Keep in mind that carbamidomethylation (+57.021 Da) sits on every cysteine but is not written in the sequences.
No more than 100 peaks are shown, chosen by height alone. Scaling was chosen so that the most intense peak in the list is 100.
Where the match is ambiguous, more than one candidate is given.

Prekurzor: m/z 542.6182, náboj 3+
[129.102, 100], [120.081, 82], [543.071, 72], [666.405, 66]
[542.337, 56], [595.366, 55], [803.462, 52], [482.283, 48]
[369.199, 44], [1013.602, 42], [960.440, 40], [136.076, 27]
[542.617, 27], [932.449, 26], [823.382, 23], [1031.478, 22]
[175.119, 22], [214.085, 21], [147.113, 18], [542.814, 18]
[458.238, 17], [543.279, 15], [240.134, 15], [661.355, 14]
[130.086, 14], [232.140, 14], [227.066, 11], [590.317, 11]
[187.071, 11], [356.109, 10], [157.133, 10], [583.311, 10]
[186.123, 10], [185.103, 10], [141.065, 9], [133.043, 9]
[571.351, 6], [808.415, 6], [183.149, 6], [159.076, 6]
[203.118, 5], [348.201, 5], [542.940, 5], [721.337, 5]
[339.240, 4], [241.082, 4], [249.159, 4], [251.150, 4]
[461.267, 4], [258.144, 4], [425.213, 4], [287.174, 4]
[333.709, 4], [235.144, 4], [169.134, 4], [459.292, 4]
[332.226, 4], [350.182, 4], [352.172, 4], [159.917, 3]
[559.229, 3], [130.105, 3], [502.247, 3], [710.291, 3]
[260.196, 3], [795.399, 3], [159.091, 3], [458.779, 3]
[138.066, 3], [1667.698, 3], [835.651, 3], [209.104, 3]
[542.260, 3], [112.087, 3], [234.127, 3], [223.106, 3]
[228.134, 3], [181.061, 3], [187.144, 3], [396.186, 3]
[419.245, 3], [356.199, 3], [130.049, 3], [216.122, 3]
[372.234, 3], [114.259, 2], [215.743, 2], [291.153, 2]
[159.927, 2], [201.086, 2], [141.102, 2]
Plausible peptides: {"[-17.0265]-QDEEKPLHALLHGR": "99%"}
Theoretical neutral mass: 1624.8322 Da; Protein: Insulin-like growth factor-binding protein 5 (IGFBP5, P24593); Organism: Homo sapiens; Order not fixed by the main ion series: Q1-D2
Identified fragments: y1 = 175.119 | y2 = 232.140 | y3 = 369.199 | y3++ = 185.103 | y4 = 482.283 | y5 = 595.366 | y6 = 666.405 | y6++ = 333.709 | y7 = 803.462 | y8++ = 458.779 | y9 = 1013.602 | y10++ = 571.351 | b2 = 227.066 | b3 = 356.109 | b7 = 823.382 | b8 = 960.440 | b9 = 1031.478 | y3-NH3 = 352.172 | a8 = 932.449 | p+++ = 542.617 | internal HA = 209.104 | internal EK-H2O = 240.134 | internal LH = 251.150 | internal EK = 258.144 | internal KPL = 339.240 | internal PLH = 348.201 | R-NH3 immonium = 112.087

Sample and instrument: Species: Homo sapiens. Experimental condition: material: cerebrospinal fluid. The protein sample was treated with trypsin for digestion. The measurements were made on Q Exactive. The peak lists were processed by MaxQuant, which moves fragments of known charge to their 1+ m/z.